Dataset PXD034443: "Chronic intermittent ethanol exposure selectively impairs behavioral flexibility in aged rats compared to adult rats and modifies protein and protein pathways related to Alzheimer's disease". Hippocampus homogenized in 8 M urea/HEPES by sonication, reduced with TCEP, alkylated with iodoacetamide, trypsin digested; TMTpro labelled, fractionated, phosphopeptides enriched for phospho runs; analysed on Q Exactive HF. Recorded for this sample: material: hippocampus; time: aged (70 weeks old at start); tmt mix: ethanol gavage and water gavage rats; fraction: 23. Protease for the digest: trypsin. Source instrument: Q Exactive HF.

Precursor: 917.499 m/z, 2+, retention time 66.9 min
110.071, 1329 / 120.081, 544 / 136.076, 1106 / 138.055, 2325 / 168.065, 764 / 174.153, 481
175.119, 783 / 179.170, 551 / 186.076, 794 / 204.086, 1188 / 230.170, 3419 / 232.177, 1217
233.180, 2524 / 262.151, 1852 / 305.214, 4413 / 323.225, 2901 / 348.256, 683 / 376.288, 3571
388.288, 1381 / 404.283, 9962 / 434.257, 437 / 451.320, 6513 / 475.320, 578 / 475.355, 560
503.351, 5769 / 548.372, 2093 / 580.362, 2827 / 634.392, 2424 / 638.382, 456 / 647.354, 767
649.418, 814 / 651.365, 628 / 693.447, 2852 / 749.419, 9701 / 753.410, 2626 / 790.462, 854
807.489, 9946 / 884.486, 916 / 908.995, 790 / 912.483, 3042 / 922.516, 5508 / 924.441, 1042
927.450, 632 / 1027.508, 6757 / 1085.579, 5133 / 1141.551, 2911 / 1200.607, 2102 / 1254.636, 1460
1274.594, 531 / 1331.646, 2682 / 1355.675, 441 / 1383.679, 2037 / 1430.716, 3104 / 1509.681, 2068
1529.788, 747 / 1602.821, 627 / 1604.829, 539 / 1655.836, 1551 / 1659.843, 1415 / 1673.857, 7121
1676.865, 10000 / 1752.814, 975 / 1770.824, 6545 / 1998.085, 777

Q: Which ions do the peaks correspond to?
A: 451.32 is y_1 +K(tmtpro), 580.36 is y_2 +E, 693.45 is y_3 +L, 807.49 is y_4 +N, 922.52 is y_5 +N(deam), 1085.58 is y_6 +Y, 1200.61 is y_7 +D, 1331.65 is y_8 +M, 1430.72 is y_9 +V, 404.28 is b_1 +(tmtpro)-V, 503.35 is b_2 +V, 634.39 is b_3 +M, 749.42 is b_4 +D, 912.48 is b_5 +Y, 1027.51 is b_6 +N(deam), 1141.55 is b_7 +N, 1254.64 is b_8 +L, 1383.68 is b_9 +E, 790.46 is y_4-17, 376.29 is a_1, 475.36 is a_2, 884.49 is a_5, 1355.68 is a_9, 136.08 is immonium Y, 305.21 is tag ion

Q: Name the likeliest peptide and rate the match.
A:
* (tmtpro)-VVMDYN(deam)NLEK(tmtpro) 99%